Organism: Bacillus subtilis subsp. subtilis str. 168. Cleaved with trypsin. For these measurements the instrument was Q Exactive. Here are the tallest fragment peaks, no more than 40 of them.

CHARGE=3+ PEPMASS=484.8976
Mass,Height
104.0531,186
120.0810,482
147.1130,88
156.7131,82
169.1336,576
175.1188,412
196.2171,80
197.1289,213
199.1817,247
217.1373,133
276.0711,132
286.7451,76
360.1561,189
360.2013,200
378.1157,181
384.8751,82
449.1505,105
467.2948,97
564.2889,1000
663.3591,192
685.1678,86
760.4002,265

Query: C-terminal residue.
Arginine, R.

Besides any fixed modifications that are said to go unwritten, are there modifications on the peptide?
No modifications to list.

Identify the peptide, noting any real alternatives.
#1 IMDMMAPVGFGQR - very high, 99%

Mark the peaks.
104.0531  imm M
120.0810  imm F
169.1336  int(PV-CO)
175.1188  y1
197.1289  int(PV)
217.1373  a2
360.1561  b3
360.2013  y3
378.1157  int(MDM)
449.1505  int(DMMA)
564.2889  y5
663.3591  y6
760.4002  y7